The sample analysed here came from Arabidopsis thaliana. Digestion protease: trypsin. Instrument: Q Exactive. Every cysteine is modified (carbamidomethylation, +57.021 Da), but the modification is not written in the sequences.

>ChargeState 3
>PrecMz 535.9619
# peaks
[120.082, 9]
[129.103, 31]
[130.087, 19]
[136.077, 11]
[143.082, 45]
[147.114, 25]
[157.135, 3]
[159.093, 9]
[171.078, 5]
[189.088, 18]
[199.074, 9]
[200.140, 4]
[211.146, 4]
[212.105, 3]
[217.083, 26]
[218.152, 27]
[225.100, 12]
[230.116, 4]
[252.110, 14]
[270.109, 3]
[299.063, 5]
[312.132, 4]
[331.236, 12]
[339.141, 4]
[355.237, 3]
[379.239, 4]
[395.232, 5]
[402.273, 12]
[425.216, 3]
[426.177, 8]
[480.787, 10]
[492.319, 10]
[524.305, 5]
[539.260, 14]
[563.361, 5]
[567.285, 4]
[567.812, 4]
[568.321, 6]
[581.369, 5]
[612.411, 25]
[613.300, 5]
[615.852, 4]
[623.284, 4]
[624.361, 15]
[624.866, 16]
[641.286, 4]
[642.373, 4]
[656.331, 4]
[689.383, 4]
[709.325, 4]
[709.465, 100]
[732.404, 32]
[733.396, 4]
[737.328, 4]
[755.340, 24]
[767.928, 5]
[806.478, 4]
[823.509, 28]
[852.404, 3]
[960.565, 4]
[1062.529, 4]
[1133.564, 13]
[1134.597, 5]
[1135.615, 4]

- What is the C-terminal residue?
  Lysine, written K.

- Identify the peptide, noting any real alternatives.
  1) AASELSSHNPPLALAK: secure, 99%

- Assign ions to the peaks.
  147.114 is y1, 218.152 is y2, 331.236 is y3, 402.273 is y4, 612.411 is y6, 709.465 is y7, 355.237 is y7²⁺, 823.509 is y8, 960.565 is y9, 480.787 is y9²⁺, 524.305 is y10²⁺, 567.812 is y11²⁺, 624.361 is y12²⁺, 732.404 is y14²⁺, 767.928 is y15²⁺, 143.082 is b2, 230.116 is b3, 129.103 is y1-H2O, 130.087 is y1-NH3, 200.140 is y2-H2O, 806.478 is y8-NH3, 615.852 is y12-NH3²⁺, 212.105 is b3-H2O, 189.088 is int. SE-CO, 199.074 is int. SE-H2O, 211.146 is int. PL, 217.083 is int. SE, 225.100 is int. SH, 252.110 is int. HN, 312.132 is int. SSH, 339.141 is int. SHN, 379.239 is int. PPLA, 425.216 is int. LSSH, 426.177 is int. SSHN, 492.319 is int. PPLAL, 563.361 is int. PPLALA, 624.866 is y12²⁺ iso1

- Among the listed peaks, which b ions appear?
  b2 and b3.

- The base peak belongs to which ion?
  m/z 709.465, ion y7, the last 7 residues (PPLALAK), charge 1+.

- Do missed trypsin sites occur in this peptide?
  Missed cleavages: none.